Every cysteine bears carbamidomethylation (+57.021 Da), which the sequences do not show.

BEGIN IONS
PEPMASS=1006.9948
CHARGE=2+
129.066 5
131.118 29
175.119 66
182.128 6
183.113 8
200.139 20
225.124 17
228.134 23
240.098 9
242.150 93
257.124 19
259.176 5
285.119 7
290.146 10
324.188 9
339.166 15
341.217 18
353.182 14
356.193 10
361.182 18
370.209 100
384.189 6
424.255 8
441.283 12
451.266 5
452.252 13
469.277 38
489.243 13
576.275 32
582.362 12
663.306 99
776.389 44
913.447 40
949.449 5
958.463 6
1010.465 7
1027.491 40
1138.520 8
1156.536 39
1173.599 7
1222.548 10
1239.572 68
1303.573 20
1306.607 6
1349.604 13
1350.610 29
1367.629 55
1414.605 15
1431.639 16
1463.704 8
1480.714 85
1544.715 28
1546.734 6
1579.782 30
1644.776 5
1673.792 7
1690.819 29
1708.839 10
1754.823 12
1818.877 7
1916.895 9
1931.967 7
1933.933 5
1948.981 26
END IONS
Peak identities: y1 +R at 175.119 | y2 +D at 290.146 | y3 +A at 361.182 | y4 +Q at 489.243 | y5 +S at 576.275 | y6 +S at 663.306 | y7 +I at 776.389 | y8 +H at 913.447 | y9 +N at 1027.491 | y10 +E at 1156.536 | y11 +M[Oxidation] at 1303.573 | y12 +Q at 1431.639 | y13 +L at 1544.715 | b2 +LQ at 242.150 | b3 +Q at 370.209 | b4 +V at 469.277 | b5 +L at 582.362 | y9-NH3 at 1010.465 | y10-H2O at 1138.520 | y11-CH4SO at 1239.572 | y12-CH4SO at 1367.629 | y12-NH3 at 1414.605 | y13-CH4SO at 1480.714 | y14-CH4SO at 1579.782 | y15-NH3 at 1754.823 | b2-NH3 at 225.124 | b3-NH3 at 353.182 | b4-H2O at 451.266 | b4-NH3 at 452.252 | b10-CH4SO at 1173.599 | a4 at 441.283 | internal QV-CO at 200.139 | internal QV at 228.134 | internal QQ at 257.124 | internal QVL at 341.217 | internal QQV at 356.193
Proposed sequence: LQQVLQM[Oxidation]ENHISSQADR
Match confidence: 0.99
Other contenders: none close
Modified residues: oxidation on M7 | Elemental formula: C82H137N27O30S | Calculated mass: 2011.9745 Da

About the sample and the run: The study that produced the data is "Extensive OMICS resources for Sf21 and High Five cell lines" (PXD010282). The study covers Spodoptera frugiperda and Trichoplusia ni. Recorded for this sample: strain: Sf21; material: cells; extract: tryptic peptides, high pH reversed-phase prefractionated; method: MaxQuant Andromeda peak list, HCD FTMS. The peptides result from digestion with trypsin. Where isotope peaks gave a fragment's charge, it was converted to its singly charged m/z.